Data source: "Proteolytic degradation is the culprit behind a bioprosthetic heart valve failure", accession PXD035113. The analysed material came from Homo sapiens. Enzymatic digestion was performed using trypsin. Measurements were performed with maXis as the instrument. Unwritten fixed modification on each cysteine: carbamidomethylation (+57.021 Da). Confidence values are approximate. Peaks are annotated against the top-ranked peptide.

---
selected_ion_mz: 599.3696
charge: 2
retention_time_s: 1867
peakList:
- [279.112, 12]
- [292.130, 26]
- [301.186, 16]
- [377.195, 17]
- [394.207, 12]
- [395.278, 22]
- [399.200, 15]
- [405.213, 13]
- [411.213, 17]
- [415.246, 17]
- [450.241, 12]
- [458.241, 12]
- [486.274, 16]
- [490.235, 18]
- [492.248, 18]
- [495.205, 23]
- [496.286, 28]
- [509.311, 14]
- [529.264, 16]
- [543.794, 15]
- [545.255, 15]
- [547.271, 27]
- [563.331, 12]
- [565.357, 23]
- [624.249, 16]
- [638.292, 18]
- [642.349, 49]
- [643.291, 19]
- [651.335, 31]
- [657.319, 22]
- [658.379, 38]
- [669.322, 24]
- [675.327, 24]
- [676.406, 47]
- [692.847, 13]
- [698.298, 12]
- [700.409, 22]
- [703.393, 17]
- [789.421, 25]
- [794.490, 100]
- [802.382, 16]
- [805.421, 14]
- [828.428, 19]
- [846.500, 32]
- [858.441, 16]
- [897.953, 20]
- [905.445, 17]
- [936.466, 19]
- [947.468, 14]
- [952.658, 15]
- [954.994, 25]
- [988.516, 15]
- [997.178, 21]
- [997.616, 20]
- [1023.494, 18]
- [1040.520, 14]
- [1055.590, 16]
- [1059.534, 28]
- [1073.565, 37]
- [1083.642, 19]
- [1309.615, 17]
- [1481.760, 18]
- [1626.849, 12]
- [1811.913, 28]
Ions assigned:
658.379,y6
997.616,y9 +LLL
Match: SILLLGVAHFK (40%) / other (60%)
Measured neutral mass: 1196.725 Da